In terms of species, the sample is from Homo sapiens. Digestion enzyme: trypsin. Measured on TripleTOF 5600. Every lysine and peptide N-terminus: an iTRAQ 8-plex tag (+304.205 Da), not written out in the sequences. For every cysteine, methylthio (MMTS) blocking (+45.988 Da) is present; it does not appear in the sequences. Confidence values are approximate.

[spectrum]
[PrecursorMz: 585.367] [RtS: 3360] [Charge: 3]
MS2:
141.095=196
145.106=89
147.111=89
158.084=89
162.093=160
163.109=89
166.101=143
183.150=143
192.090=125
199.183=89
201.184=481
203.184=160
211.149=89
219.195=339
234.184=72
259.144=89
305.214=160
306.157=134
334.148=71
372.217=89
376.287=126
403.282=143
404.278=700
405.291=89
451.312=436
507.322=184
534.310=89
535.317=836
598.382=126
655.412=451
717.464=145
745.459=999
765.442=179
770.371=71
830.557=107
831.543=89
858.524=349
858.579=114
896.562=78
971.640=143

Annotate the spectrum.
745.46 (b4); 535.32 (b2); 404.28 (b1); 655.41 (y3); 451.31 (y1); 507.32 (a2); 305.21 (tag ion); 717.46 (a4); 971.64 (b6); 598.38 (y2); 376.29 (a1); 896.56 (y5)

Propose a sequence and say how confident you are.
1. VMPLIIQGFK (99%)

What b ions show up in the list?
b1, b2, b4 and b6.

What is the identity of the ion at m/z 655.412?
At m/z 655.412 the ion is y3, which denotes the last 3 residues (GFK), charge 1+.

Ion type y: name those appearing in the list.
y1, y2, y3 and y5.